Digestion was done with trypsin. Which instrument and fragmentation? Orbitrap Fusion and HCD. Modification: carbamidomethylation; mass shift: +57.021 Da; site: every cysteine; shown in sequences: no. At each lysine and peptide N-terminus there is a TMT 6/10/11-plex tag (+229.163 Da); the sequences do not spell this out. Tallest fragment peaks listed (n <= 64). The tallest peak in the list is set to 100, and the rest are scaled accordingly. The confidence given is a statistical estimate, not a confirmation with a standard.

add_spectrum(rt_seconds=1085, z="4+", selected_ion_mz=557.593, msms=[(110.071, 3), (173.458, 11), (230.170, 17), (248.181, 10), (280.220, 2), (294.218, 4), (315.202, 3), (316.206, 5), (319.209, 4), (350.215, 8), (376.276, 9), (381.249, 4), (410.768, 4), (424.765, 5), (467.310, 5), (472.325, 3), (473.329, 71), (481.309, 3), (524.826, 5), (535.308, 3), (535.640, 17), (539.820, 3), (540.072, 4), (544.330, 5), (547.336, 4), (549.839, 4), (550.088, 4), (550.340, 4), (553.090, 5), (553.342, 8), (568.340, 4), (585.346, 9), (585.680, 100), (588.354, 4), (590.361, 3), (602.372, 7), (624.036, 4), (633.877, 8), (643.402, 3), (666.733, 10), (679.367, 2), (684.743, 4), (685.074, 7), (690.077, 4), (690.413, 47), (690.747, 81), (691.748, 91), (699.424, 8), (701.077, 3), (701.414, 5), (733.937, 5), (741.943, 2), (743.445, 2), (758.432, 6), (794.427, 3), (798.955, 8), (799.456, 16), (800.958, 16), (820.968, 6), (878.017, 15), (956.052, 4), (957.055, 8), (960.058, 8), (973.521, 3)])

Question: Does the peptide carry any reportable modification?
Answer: No modifications to list.

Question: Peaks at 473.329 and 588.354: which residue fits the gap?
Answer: The residue mass of aspartate (D) is 115.027, which matches the gap of 115.025.

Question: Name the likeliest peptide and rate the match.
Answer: KSSSISSFKDPK
Confidence in the match: very high

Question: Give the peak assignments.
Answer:
* 376.28 = y1
* 473.33 = y2
* 588.35 = y3
* 590.36 = y6^2+
* 633.88 = y7^2+
* 690.41 = y8^2+
* 733.94 = y9^2+
* 820.97 = y11^2+
* 294.22 = b1^2+
* 381.25 = b3^2+
* 424.77 = b4^2+
* 481.31 = b5^2+
* 524.83 = b6^2+
* 568.34 = b7^2+
* 547.34 = b9^3+
* 878.02 = b10^2+
* 585.68 = b10^3+
* 553.09 = precursor-H2O^4+
* 230.17 = tag ion
* 553.34 = precursor-H2O^4+ 13C

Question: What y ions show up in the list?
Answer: y1, y2, y3, y6, y7, y8, y9 and y11.

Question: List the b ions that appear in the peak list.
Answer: b1, b3, b4, b5, b6, b7, b9 and b10.

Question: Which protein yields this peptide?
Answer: Plastin-2 (LCP1, P13796), residues 534 to 545.